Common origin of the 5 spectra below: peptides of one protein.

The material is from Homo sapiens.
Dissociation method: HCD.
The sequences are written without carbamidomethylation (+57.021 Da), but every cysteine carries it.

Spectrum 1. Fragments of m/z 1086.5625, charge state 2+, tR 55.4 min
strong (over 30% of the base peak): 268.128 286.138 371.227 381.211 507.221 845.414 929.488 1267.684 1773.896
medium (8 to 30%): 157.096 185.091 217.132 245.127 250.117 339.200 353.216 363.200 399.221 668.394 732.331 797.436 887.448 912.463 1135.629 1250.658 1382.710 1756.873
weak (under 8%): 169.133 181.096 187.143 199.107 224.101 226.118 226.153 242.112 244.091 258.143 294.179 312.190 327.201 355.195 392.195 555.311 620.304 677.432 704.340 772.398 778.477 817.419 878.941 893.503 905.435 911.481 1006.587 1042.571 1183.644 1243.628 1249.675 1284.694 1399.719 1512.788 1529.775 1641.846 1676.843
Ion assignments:
704.340  y(6)
929.488  y(8)
1042.571  y(9)
1267.684  y(11)
1382.710  y(12)
1529.775  y(13)
1676.843  y(14)
1773.896  y(15)
887.448  y(15)(2+)
185.091  b(2)
286.138  b(3)
399.221  b(4)
905.435  b(8)
1243.628  b(11)
244.091  y(2)-H2O
911.481  y(8)-H2O
912.463  y(8)-NH3
1249.675  y(11)-H2O
1250.658  y(11)-NH3
1756.873  y(15)-NH3
878.941  y(15)-NH3(2+)
268.128  b(3)-H2O
381.211  b(4)-H2O
772.398  b(7)-H2O
157.096  a(2)
258.143  a(3)
371.227  a(4)
181.096  int PT-H2O
199.107  int PT
217.132  int PF-CO
226.118  int PQ
226.153  int PK
245.127  int PF
294.179  int PTI-H2O
312.190  int PTI
339.200  int PQI
392.195  int PFF
507.221  int PFFD
555.311  int PKLTD
668.394  int PKLTDL
677.432  int PQIPKL
732.331  int PFFDPQ
Peptide candidates:
  SPTIPFFDPQIPKLTDLEN [high]

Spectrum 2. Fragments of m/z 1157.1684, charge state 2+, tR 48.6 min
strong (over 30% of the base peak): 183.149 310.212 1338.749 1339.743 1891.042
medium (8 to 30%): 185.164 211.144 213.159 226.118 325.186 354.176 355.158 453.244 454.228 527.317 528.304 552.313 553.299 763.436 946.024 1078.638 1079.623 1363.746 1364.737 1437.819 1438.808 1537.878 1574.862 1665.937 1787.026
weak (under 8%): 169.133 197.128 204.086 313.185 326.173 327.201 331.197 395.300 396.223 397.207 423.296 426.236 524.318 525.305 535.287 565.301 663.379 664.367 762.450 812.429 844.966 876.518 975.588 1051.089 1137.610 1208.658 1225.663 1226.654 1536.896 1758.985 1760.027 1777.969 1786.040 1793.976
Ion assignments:
331.197  y(3)
527.317  y(5)
1078.638  y(10)
1338.749  y(12)
1437.819  y(13)
1536.896  y(14)
1665.937  y(15)
1793.976  y(16)
1891.042  y(17)
946.024  y(17)(2+)
1051.089  y(19)(2+)
213.159  b(2)
310.212  b(3)
423.296  b(4)
876.518  b(8)
975.588  b(9)
1787.026  b(16)
313.185  y(3)-H2O
185.164  a(2)
395.300  a(4)
325.186  int PVQ
355.158  int PQQ[Deamidated]
396.223  int PVQA
454.228  int PQQ[Deamidated]V
553.299  int PQQ[Deamidated]VV
565.301  int PIPQQ[Deamidated]
664.367  int PIPQQ[Deamidated]V
1339.743  y(12) M+1
Peptide candidates:
  VLPIPQQ[Deamidated]VVPYPQRAVPVQAL [fairly high]

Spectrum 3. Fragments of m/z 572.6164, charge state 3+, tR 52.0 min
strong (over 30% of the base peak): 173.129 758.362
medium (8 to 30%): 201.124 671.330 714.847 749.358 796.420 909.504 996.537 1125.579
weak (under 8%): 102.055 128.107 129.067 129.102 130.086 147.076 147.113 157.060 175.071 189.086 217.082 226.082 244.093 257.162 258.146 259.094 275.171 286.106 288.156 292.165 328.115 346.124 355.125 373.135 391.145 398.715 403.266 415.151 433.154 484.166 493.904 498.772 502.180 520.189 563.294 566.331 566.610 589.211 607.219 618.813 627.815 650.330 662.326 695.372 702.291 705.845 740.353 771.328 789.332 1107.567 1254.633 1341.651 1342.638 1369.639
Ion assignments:
147.113  y(1)
275.171  y(2)
403.266  y(3)
566.331  y(4)
695.372  y(5)
796.420  y(6)
398.715  y(6)(2+)
909.504  y(7)
996.537  y(8)
498.772  y(8)(2+)
1125.579  y(9)
563.294  y(9)(2+)
1254.633  y(10)
627.815  y(10)(2+)
1341.651  y(11)
671.330  y(11)(2+)
714.847  y(12)(2+)
758.362  y(13)(2+)
201.124  b(2)
288.156  b(3)
129.102  y(1)-H2O
130.086  y(1)-NH3
257.162  y(2)-H2O
258.146  y(2)-NH3
1107.567  y(9)-H2O
618.813  y(10)-H2O(2+)
662.326  y(11)-H2O(2+)
705.845  y(12)-H2O(2+)
749.358  y(13)-H2O(2+)
702.291  b(7)-H2O
789.332  b(8)-H2O
173.129  a(2)
566.610  prec-H2O(3+)
147.076  int SS-CO
157.060  int SS-H2O
175.071  int SS
189.086  int SE-CO
217.082  int SE
259.094  int EE
292.165  int YK
328.115  int SEE-H2O
346.124  int SEE
391.145  int SSSE
433.154  int SSEE
102.055  Imm-E
Peptide candidates:
  SLSSSEESITEYKQK [high]

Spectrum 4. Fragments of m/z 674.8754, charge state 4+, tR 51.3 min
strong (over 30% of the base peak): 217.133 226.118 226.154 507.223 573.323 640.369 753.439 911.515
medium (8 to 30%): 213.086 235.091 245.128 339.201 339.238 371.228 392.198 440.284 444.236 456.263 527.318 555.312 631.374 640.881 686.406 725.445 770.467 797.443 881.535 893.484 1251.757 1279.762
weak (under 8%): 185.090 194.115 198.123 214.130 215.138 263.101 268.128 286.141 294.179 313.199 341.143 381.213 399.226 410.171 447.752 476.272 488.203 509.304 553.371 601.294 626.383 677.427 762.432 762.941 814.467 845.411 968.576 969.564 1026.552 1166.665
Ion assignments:
235.091  y(2)
476.272  y(4)
573.323  y(5)
686.406  y(6)
814.467  y(7)
911.515  y(8)
456.263  y(8)(2+)
1026.552  y(9)
214.130  b(2)
313.199  b(3)
444.236  b(4)
640.369  b(6)
753.439  b(7)
881.535  b(8)
968.576  b(9)
1166.665  b(11)
1279.762  b(12)
762.432  b(14)(2+)
893.484  b(16)(2+)
555.312  y(5)-H2O
797.443  y(7)-NH3
399.226  y(7)-NH3(2+)
447.752  y(8)-NH3(2+)
631.374  b(12)-H2O(2+)
725.445  a(7)
1251.757  a(12)
185.090  int SP
198.123  int PQ-CO
213.086  int DP
215.138  int TI
217.133  int PF-CO
226.118  int PQ
226.154  int PK
245.128  int PF
263.101  int FD
268.128  int SPT-H2O
286.141  int SPT
339.201  int PQI
339.238  int IPK
341.143  int DPQ
392.198  int PFF
410.171  int FFD
440.284  int PKLT
507.223  int PFFD
Peptide candidates:
  GRVMPVLKSPTIPFFDPQIPKLTD [high]

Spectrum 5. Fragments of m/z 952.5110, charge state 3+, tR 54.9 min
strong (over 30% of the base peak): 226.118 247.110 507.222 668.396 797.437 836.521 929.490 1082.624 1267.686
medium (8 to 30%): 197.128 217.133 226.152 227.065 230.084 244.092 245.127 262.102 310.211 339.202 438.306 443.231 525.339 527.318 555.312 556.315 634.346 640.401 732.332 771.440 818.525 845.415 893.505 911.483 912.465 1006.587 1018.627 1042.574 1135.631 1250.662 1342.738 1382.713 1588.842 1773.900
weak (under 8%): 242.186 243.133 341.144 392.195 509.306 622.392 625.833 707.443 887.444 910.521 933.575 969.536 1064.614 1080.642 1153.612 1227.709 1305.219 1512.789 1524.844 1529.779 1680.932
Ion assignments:
262.102  y(2)
929.490  y(8)
1042.574  y(9)
1267.686  y(11)
634.346  y(11)(2+)
1382.713  y(12)
1529.779  y(13)
1773.900  y(15)
1305.219  y(23)(2+)
247.110  b(2)
443.231  b(4)
556.315  b(5)
771.440  b(7)
969.536  b(9)
1082.624  b(10)
1588.842  b(14)
244.092  y(2)-H2O
911.483  y(8)-H2O
912.465  y(8)-NH3
1153.612  y(10)-NH3
1250.662  y(11)-NH3
625.833  y(11)-NH3(2+)
707.443  b(7)-CH4SO
1018.627  b(10)-CH4SO
1064.614  b(10)-H2O
1524.844  b(14)-CH4SO
197.128  int PV
217.133  int PF-CO
226.118  int PQ
226.152  int PK
242.186  int LK
243.133  int LE
245.127  int PF
310.211  int PVL
339.202  int PQI
341.144  int DPQ
392.195  int PFF
438.306  int PVLK
507.222  int PFFD
525.339  int PVLKS
555.312  int PKLTD
622.392  int PVLKSP
668.396  int PKLTDL
732.332  int PFFDPQ
Peptide candidates:
  VM[Oxidation]PVLKSPTIPFFDPQIPKLTDLEN [high]

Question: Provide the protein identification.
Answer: Beta-casein (CSN2, P05814).

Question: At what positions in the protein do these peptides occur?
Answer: SLSSSEESITEYKQK (21-35), GRVMPVLKSPTIPFFDPQIPKLTD (112-135), VMPVLKSPTIPFFDPQIPKLTDLEN (114-138), SPTIPFFDPQIPKLTDLEN (120-138), VLPIPQQVVPYPQRAVPVQAL (176-196).

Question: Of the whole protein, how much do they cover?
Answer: 28% of the sequence (63 out of 226 residues).